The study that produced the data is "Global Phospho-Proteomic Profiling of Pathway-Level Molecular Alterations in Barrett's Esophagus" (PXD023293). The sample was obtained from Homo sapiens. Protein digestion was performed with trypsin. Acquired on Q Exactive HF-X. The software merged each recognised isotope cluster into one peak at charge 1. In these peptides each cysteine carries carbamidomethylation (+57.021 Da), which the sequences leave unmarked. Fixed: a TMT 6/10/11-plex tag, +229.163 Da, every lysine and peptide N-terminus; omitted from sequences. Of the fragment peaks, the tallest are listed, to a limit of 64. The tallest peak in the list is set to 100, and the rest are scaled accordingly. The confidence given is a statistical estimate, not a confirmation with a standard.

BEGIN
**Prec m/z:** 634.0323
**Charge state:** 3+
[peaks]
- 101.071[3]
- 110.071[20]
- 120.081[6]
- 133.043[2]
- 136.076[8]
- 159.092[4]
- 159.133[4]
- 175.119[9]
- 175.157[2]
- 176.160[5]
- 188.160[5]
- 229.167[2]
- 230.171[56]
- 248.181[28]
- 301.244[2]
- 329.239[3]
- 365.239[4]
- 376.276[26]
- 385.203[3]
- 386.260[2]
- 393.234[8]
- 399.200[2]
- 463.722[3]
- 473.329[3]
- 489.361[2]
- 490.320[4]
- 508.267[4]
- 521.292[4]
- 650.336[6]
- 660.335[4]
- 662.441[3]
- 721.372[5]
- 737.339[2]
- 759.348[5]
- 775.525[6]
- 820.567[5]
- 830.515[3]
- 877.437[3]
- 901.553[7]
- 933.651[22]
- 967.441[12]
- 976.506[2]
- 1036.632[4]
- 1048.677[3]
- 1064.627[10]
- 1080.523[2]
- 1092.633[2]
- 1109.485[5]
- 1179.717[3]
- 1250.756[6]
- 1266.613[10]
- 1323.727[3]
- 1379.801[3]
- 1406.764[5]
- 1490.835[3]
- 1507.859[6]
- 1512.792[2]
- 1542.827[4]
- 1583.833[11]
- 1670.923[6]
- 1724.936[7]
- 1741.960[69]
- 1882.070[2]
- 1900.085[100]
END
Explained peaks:
| m/z | ion |
|---|---|
| 376.276 | y1 |
| 820.567 | y3 |
| 933.651 | y4 |
| 1048.677 | y5 |
| 1179.717 | y6 |
| 1250.756 | y7 |
| 1379.801 | y8 |
| 1507.859 | y9 |
| 393.234 | b1 |
| 521.292 | b2 |
| 650.336 | b3 |
| 721.372 | b4 |
| 967.441 | b6 |
| 1080.523 | b7 |
| 1490.835 | y9-NH3 |
| 365.239 | a1 |
| 1900.085 | p |
| 101.071 | immonium Q |
| 136.076 | immonium Y |
| 230.171 | tag ion |
Ranking:
* YQEAMDISKK, probability 0.99
Modified residues: only the fixed ones; Explained intensity: 49%; Cleavages seen: 8 of 9; Protein match: 14-3-3 protein sigma (SFN, P31947); Species: Homo sapiens; Measured neutral mass: 1899.075 Da; Cleavage: one end was not made by the enzyme; Stretches of unproven order: S8-K9